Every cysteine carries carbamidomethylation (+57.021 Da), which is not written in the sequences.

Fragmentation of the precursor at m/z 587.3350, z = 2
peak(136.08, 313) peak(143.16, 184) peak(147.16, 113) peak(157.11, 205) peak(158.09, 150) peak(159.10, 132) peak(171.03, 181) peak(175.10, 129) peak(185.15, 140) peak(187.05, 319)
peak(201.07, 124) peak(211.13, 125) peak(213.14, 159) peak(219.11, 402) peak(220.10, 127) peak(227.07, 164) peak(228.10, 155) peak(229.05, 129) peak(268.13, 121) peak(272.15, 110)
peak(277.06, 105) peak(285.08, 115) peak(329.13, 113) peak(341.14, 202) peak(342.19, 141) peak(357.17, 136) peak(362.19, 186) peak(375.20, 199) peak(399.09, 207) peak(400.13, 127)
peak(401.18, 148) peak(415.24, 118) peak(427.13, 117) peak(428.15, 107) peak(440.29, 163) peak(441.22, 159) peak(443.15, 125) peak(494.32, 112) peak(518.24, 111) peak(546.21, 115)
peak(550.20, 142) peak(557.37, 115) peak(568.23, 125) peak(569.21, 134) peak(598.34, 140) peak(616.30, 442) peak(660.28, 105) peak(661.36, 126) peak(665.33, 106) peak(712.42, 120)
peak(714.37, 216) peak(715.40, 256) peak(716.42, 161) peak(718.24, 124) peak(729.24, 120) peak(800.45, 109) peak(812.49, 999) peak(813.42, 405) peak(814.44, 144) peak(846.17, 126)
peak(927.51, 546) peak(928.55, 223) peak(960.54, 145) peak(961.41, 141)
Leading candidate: FVDPVQLLSR 99%
Modifications: none; Elemental formula: C54H88N14O15; Monoisotopic mass: 1172.6554 Da; Precursor error: +0.1 ppm; Matched intensity: 37%; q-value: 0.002; Precursor neutral mass: 1172.655 Da; Residues whose order the peaks leave open: F1-V2, Q6-L7, L8-S9
Marked peaks: 175.10 is y1+ +R; 375.20 is y3+ +LS; 616.30 is y5+ +QL; 715.40 is y6+ +V; 812.49 is y7+ +P; 927.51 is y8+ +D; 362.19 is b3+ +FVD; 157.11 is y1-H2O+; 357.17 is y3-H2O+; 598.34 is y5-H2O+; 219.11 is a2+; 813.42 is y7+ isotope; 928.55 is y8+ isotope

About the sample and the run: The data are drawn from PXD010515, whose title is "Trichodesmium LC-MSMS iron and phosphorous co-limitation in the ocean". The sample was sourced from Trichodesmium erythraeum IMS101. Digestion was done with trypsin. Instrument | Orbitrap Fusion. Fragment tolerance: 0.5 m/z.